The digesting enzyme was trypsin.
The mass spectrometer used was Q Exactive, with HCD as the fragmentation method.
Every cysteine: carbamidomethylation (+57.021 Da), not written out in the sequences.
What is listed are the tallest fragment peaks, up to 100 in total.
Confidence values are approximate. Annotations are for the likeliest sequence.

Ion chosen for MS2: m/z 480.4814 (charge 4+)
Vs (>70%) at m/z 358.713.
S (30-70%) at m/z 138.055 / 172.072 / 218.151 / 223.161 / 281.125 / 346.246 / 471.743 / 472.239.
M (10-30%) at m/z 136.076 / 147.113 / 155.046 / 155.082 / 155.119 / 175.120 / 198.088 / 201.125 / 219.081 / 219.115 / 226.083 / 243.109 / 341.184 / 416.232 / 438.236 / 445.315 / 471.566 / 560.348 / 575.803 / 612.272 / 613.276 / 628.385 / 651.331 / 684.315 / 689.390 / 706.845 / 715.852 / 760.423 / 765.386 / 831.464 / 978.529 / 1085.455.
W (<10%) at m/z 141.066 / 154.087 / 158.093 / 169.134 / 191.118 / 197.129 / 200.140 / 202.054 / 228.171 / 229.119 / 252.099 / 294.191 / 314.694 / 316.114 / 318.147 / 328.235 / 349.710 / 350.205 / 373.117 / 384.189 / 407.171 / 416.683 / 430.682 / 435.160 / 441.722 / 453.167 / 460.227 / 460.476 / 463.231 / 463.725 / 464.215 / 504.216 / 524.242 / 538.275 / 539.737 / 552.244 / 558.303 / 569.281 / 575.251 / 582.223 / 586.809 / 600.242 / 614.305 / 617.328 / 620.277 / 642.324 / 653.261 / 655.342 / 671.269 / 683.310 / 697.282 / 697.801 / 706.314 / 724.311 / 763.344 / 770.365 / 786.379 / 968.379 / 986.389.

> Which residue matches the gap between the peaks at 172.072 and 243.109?
Subtraction gives 71.037, which matches the residue mass of alanine (A) (71.037).

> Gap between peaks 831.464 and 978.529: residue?
Difference 147.065, in line with phenylalanine (F) (residue mass 147.068).

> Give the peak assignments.
y1: 147.11
b2-NH3: 155.05
b2: 172.07
y2-H2O: 200.14
y2-NH3: 201.13
y2: 218.15
y4²⁺: 223.16
b3-NH3: 226.08
b3: 243.11
int(EEG): 316.11
int(AM[+15.9949]V): 318.15
y3-H2O: 328.24
y3: 346.25
b4-NH3: 373.12
y8²⁺: 416.23
y4: 445.32
int(EDVK): 472.24
y10²⁺: 558.30
y5: 560.35
y11²⁺: 586.81
b6-H2O: 600.24
y12-H2O²⁺: 642.32
y12²⁺: 651.33
y6: 689.39
y13-H2O²⁺: 706.85
y13²⁺: 715.85
y7: 760.42
y14²⁺: 765.39
y8: 831.46
y9: 978.53

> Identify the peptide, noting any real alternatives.
GNAM[+15.9949]VEEGHFAAEDVKAK
Confidence in the match: very high, 99%

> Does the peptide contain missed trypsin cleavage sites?
1 skipped, after K16.

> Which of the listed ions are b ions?
b2 and b3.

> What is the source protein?
Spectrin alpha chain, non-erythrocytic 1 (SPTAN1, Q13813, Homo sapiens), residues 847 to 864; the same sequence is also encoded elsewhere (other genes: 1).